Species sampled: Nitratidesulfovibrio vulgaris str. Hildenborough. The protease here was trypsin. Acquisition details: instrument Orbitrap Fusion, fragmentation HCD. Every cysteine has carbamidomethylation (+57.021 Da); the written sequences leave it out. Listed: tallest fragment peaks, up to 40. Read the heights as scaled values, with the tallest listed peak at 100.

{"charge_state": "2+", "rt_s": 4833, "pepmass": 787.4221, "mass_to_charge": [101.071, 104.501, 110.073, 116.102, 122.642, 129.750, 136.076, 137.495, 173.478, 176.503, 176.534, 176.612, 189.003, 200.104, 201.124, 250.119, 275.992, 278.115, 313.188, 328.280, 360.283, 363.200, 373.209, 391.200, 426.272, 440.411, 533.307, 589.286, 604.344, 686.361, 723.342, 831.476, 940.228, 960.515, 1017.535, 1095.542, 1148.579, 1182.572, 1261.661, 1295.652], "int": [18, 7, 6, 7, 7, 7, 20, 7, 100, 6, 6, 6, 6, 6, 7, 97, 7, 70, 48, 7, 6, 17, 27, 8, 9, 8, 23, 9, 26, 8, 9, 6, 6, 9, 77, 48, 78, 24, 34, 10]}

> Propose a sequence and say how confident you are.
IAQLMGENIAGLSTR
Probability correct: 0.99

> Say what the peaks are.
101.071	immonium Q
313.188	b3
363.200	y3
426.272	b4
533.307	y5
604.344	y6
686.361	y13-H2O++
831.476	y8
960.515	y9
1017.535	y10
1148.579	y11
1261.661	y12

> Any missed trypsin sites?
Missed cleavages: none.

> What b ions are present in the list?
b3 and b4.